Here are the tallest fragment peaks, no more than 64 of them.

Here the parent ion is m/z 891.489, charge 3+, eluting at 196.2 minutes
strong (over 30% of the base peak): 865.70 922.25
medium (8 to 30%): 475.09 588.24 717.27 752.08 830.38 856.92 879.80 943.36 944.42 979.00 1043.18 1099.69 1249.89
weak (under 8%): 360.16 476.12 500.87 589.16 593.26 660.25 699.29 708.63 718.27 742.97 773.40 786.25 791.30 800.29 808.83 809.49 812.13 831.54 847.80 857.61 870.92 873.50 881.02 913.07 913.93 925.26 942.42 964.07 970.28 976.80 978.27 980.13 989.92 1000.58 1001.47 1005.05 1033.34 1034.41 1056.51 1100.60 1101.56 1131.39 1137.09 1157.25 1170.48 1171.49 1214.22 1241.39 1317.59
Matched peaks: 865.70 -> b13(2+), 922.25 -> b14(2+), 717.27 -> y6, 752.08 -> b11(2+), 943.36 -> y8, 1043.18 -> b16(2+), 1099.69 -> b17(2+), 830.38 -> y7, 979.00 -> b15(2+), 475.09 -> y4, 1249.89 -> b20(2+), 856.92 -> b13-H2O(2+) or b13-NH3(2+), 588.24 -> y5, 944.42 -> y8 13C, 831.54 -> y7 13C, 1000.58 -> b6, 718.27 -> y6 13C, 773.40 -> b4, 1214.22 -> b19(2+), 1170.48 -> y10, 1101.56 -> b7, 1056.51 -> y9, 1001.47 -> b6 13C, 1171.49 -> y10 13C, 699.29 -> y6-H2O, 589.16 -> y5 13C, 808.83 -> b12(2+), 360.16 -> y3, 660.25 -> b3, 786.25 -> y14(2+), 476.12 -> y4 13C, 1317.59 -> b9, 1157.25 -> b18(2+)
Proposed peptides: {"(tmtpro)-NQILNLTTDNANILLQ(deam)IDNAR": "95%"}
Modifications: a TMTpro tag on the N-terminus and deamidation on Q16 | Elemental formula: C108[13C]7H195N31[15N]2O39 | Calculated mass: 2671.4465 Da | Share of listed intensity explained: 76% | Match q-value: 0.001 | Neutral mass: 2671.445 Da | Residues whose order the peaks leave open: N1-I3, N5-L6, T8-D9, N10-A11

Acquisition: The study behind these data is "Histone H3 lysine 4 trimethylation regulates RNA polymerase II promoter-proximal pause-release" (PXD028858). The sample was taken from Mus musculus. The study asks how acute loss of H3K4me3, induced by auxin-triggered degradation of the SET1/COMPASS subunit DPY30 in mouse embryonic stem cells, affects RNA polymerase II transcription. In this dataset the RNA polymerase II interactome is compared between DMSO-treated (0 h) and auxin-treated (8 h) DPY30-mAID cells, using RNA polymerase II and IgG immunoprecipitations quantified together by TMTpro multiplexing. Sample conditions: strain: E14 embryonic stem cells, DPY30-mAID; material: cells; extract: immunoprecipitate; mixed conditions: vehicle (DMSO) 0 h and auxin 8 h; anti-RNA polymerase II and IgG control pull-downs. Proteins were cut into peptides with trypsin. Acquired on Orbitrap Fusion Lumos with CID. MS2 resolution: low (0.5 m/z tolerance).